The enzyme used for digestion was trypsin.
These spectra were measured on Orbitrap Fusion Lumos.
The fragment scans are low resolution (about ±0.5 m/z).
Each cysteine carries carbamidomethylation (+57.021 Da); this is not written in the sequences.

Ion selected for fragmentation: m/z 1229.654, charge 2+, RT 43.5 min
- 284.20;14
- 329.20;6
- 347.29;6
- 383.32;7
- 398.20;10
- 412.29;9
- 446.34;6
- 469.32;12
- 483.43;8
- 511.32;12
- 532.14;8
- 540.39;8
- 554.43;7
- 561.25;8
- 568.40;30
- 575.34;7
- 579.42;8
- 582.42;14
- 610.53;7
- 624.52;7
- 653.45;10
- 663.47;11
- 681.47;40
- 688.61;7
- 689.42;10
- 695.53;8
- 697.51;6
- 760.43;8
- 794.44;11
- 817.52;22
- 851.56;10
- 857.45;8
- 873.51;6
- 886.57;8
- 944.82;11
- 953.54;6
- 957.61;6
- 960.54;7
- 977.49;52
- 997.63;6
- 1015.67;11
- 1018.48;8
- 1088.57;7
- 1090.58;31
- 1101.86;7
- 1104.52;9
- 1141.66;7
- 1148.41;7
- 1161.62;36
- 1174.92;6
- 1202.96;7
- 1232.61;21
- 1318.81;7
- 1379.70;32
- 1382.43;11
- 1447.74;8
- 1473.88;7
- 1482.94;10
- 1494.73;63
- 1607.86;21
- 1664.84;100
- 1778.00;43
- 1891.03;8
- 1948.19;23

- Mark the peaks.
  {"347.29": "y3", "446.34": "y4", "561.25": "y5", "689.42": "y6", "760.43": "y7", "817.52": "y8", "977.49": "y9", "1090.58": "y10", "1161.62": "y11", "1232.61": "y12", "1379.70": "y13", "1494.73": "y14", "1607.86": "y15", "1664.84": "y16", "1778.00": "y17", "1891.03": "y18", "1948.19": "y19", "284.20": "b3", "383.32": "b4", "511.32": "b6", "568.40": "b7", "681.47": "b8", "794.44": "b9", "851.56": "b10", "329.20": "y3-H2O", "960.54": "y9-NH3", "663.47": "b8-H2O", "412.29": "a5", "483.43": "a6", "540.39": "a7", "653.45": "a8"}

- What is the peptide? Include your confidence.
  AVIVGAGLLGIDFAAICGAQDVEAK (confident)

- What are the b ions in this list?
  b3, b4, b6, b7, b8, b9 and b10.

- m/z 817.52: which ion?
  The identity of the m/z 817.52 peak is y8: the last 8 residues (GAQDVEAK), charge 1+.